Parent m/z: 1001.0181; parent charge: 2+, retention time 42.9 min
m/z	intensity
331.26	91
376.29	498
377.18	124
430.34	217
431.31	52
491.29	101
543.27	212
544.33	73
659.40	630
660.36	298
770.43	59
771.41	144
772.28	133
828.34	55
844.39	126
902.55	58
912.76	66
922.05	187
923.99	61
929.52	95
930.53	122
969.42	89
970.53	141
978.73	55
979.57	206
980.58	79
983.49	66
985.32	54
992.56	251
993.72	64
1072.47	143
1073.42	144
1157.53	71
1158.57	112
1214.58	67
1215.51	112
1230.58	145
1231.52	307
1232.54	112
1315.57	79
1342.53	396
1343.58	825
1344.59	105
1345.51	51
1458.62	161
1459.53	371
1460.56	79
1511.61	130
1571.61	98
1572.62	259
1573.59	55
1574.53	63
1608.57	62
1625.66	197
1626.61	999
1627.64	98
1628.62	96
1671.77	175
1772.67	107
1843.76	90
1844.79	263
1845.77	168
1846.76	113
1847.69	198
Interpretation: (tmt)-TVLC(nem)GTC(nem)GQPADK(tmt)
Confidence in the match: firm, 99%
Mods: a TMT 6/10/11-plex tag on the N-terminus, N-ethylmaleimide on C4, N-ethylmaleimide on C7 and a TMT 6/10/11-plex tag on K13; Elemental formula: C80[13C]8H143N19[15N]2O27S2; Error: +5.2 ppm; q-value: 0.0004; Observed mass: 2000.022 Da
Peak assignments:
659.40: y4
376.29: y1
1342.53: b9
660.36: y4 13C
430.34: b2
543.27: b3
1625.66: b12
1458.62: y10
1230.58: y9
771.41: b4
1072.47: y7
844.39: y6
377.18: y1 13C
491.29: y2
1571.61: y11
929.52: b6
331.26: b1
1157.53: b7
1214.58: b8
1608.57: b12-NH3
770.43: y5-NH3
828.34: b5
431.31: b2 13C

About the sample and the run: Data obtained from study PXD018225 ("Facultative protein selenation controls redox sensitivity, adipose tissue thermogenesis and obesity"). Species sampled: Mus musculus. Peptides were produced with trypsin as the protease. The spectra come from LTQ Orbitrap Velos, and fragmentation was by CID. Fragment tolerance: 0.5 m/z.